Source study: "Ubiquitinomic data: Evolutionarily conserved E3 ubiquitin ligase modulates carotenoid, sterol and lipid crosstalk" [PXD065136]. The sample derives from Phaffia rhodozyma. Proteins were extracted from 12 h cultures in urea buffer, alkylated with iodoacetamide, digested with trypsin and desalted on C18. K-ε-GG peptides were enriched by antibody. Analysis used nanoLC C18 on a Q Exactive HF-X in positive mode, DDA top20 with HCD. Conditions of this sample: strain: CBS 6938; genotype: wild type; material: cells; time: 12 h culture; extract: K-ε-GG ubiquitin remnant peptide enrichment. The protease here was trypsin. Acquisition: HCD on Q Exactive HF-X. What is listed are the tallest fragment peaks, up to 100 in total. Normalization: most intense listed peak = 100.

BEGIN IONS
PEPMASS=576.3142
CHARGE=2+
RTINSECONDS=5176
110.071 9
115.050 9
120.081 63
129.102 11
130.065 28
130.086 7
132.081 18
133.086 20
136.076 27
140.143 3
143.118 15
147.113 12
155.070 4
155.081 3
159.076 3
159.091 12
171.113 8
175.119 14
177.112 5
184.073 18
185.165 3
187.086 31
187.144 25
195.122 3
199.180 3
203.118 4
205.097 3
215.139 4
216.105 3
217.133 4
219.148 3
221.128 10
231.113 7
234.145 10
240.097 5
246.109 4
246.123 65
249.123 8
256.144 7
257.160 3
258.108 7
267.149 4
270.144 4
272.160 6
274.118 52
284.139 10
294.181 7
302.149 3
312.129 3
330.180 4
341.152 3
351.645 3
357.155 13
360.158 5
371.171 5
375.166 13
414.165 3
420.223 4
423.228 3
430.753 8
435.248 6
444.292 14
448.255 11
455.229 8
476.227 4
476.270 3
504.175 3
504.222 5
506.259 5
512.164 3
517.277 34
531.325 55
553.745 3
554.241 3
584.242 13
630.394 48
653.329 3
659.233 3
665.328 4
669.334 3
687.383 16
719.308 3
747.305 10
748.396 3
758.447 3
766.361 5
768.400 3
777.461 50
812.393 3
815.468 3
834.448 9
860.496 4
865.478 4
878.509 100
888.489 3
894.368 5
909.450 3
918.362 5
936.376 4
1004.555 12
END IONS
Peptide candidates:
* SWTFVSGLVR (99%)
Calculated monoisotopic mass: 1150.6135 Da
Mass error: +0.3 ppm
Cleavages seen: 6 of 9
From protein: Vacuolar H-ATPase V1 sector, subunit G (A0A0F7SKK5)
Location: 1612-1621
Stretches of unproven order: S1-W2, G7-V9
Peaks accounted for: 120.081 = imm(F) | 143.118 = internal-GL-CO | 159.091 = imm(W) | 171.113 = internal-GL | 175.119 = y1 | 221.128 = internal-TF-CO | 231.113 = internal-TF-H2O | 246.123 = a2 | 249.123 = internal-TF | 257.160 = y2-NH3 | 274.118 = b2 | 357.155 = b3-H2O | 375.166 = b3 | 430.753 = y8-H2O^2 | 444.292 = y4 | 504.222 = b4-H2O | 531.325 = y5 | 630.394 = y6 | 777.461 = y7 | 860.496 = y8-H2O | 878.509 = y8